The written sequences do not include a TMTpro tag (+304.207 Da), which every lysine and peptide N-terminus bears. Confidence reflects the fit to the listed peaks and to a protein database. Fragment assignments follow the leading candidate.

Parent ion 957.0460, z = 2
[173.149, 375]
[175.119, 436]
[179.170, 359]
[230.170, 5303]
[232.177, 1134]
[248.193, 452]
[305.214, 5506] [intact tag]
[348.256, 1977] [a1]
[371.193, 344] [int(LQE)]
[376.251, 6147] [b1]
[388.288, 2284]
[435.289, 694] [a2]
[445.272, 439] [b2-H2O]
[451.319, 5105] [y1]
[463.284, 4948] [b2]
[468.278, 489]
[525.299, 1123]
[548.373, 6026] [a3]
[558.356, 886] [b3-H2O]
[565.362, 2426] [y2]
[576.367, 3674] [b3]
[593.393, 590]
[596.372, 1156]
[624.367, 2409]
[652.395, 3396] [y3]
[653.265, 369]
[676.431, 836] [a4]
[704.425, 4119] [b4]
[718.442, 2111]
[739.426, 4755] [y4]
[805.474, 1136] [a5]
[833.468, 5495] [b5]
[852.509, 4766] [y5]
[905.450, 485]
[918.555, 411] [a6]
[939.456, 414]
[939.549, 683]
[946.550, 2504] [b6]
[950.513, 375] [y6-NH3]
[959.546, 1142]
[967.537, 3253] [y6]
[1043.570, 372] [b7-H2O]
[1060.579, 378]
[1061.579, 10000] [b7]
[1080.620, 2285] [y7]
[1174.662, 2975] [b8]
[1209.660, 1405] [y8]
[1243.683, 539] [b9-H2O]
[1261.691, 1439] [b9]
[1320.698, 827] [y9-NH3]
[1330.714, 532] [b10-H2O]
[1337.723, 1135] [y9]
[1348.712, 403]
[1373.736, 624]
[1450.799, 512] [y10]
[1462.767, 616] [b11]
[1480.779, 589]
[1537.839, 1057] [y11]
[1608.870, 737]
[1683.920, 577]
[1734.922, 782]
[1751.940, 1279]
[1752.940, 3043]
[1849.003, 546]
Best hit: ASLQELDLSSNK
Confidence in the match: 99%
Calculated mass: 1912.0763 Da; Precursor error: +0.6 ppm; Cleavages seen: 11 of 11; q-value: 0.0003; Protein: Ribonuclease inhibitor (Rnh1, Q91VI7); Residues: 222-233; Neutral mass: 1912.077 Da; Residues whose order the peaks leave open: none

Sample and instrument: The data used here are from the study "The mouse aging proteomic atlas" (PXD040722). Derived from Mus musculus. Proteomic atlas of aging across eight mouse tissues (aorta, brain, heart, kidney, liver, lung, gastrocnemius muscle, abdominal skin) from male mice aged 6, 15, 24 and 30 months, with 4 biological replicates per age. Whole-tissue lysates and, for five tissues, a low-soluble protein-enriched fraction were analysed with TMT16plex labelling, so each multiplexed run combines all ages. Recorded for this sample: strain: C57BL/6J; genotype: wild type; mixed in run: ages 6, 15, 24 and 30 months. Proteins were digested with trypsin. Acquired on Orbitrap Fusion Lumos.